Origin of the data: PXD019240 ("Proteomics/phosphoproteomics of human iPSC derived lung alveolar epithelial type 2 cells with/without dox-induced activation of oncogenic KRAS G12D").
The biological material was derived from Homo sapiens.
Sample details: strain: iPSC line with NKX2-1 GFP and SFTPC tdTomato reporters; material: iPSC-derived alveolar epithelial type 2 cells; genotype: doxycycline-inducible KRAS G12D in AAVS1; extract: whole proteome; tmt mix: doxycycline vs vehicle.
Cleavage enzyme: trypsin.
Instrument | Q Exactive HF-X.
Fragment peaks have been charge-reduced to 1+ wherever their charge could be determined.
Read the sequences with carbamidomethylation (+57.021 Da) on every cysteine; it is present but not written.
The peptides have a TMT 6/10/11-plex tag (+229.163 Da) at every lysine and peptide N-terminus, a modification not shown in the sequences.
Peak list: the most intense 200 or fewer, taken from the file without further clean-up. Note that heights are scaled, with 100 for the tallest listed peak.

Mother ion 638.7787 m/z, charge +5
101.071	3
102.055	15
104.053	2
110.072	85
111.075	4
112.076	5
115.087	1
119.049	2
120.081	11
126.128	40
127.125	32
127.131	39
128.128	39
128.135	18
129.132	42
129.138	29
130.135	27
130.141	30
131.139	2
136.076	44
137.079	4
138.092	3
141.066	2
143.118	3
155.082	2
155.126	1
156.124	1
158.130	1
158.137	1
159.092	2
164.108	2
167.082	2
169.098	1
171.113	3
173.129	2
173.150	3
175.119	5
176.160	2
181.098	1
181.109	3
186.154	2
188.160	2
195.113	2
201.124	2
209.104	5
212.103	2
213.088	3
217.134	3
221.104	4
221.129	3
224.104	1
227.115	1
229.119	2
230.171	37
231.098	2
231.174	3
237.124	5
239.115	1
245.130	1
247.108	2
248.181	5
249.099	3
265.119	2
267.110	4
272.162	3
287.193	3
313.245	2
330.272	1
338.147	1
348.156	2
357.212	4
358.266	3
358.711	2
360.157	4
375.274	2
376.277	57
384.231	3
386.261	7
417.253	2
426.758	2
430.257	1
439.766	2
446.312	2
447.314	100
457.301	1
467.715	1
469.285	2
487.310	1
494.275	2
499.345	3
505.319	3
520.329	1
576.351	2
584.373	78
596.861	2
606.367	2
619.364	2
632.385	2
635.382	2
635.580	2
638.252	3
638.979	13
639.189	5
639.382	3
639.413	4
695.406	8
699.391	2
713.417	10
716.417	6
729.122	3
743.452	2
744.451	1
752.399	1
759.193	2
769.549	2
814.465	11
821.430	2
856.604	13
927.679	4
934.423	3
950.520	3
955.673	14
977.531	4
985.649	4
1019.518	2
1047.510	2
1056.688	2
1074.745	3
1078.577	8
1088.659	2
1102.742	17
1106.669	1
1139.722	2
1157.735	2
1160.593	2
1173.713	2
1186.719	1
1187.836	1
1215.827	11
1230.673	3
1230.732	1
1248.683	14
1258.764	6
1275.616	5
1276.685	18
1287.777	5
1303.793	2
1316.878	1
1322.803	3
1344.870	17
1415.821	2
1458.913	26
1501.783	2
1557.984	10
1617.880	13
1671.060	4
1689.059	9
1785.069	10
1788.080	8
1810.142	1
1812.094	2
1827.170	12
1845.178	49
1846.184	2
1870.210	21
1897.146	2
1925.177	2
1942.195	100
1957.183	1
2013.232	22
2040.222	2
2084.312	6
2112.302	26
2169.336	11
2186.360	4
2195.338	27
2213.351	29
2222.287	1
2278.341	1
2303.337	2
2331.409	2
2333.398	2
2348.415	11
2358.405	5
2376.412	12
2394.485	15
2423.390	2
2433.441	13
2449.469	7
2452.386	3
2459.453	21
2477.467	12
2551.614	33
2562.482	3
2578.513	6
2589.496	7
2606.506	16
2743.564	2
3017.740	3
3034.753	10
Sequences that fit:
#1 GVLKVFLENVIRDAVTYTEHAK (prob. 0.99)
PTMs: only the fixed ones
Precursor mass error: +1.3 ppm
Share of listed intensity explained: 74%
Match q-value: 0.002
From protein: Histone H4 (H4C1, P62805)
Residues: 57-78
Organism: Homo sapiens
Neutral mass: 3188.857 Da
Order not fixed by the main ion series: none
Fragment annotation:
m/z 102.06: imm. E
m/z 110.07: imm. H
m/z 111.08: imm. H isotope
m/z 120.08: imm. F
m/z 126.13: reporter ion
m/z 127.13: reporter ion
m/z 127.13: reporter ion
m/z 128.13: reporter ion
m/z 128.14: reporter ion
m/z 129.13: reporter ion
m/z 129.14: reporter ion
m/z 130.14: reporter ion
m/z 130.14: reporter ion
m/z 131.14: reporter ion
m/z 136.08: imm. Y
m/z 137.08: imm. Y isotope
m/z 143.12: int AV-CO
m/z 171.11: int AV
m/z 173.13: int VT-CO
m/z 181.11: int HA-CO
m/z 201.12: int VT
m/z 209.10: int HA
m/z 213.09: int TE-H2O
m/z 230.17: tag ion
m/z 231.10: int TE
m/z 231.17: tag ion isotope
m/z 237.12: int TY-CO
m/z 239.12: int EH-CO
m/z 247.11: int TY-H2O
m/z 249.10: int EH-H2O
m/z 265.12: int TY
m/z 267.11: int EH
m/z 272.16: y(5)+++
m/z 287.19: b(1)
m/z 338.15: int EHA
m/z 357.21: y(4)++
m/z 358.27: a(2)
m/z 376.28: y(1)
m/z 386.26: b(2)
m/z 447.31: y(2)
m/z 499.35: b(3)
m/z 584.37: y(3)
m/z 695.41: y(4)-H2O
m/z 713.42: y(4)
m/z 814.47: y(5)
m/z 856.60: b(4)
m/z 927.68: a(5)
m/z 955.67: b(5)
m/z 977.53: y(6)
m/z 1074.75: a(6)
m/z 1078.58: y(7)
m/z 1102.74: b(6)
m/z 1187.84: a(7)
m/z 1215.83: b(7)
m/z 1230.67: y(9)-H2O
m/z 1230.73: b(18)-NH3++
m/z 1248.68: y(9)
m/z 1316.88: a(8)
m/z 1344.87: b(8)
m/z 1458.91: b(9)
m/z 1557.98: b(10)
m/z 1671.06: b(11)
m/z 1810.14: b(12)-NH3
m/z 1827.17: b(12)
m/z 1925.18: b(13)-NH3
m/z 1942.20: b(13)
m/z 2013.23: b(14)
m/z 2084.31: a(15)
m/z 2112.30: b(15)
m/z 2195.34: b(16)-H2O
m/z 2213.35: b(16)
m/z 2348.42: a(17)
m/z 2358.41: b(17)-H2O
m/z 2376.41: b(17)
m/z 2449.47: a(18)
m/z 2459.45: b(18)-H2O
m/z 2477.47: b(18)
m/z 2578.51: a(19)
m/z 2589.50: b(19)-NH3
m/z 2606.51: b(19)
m/z 2743.56: b(20)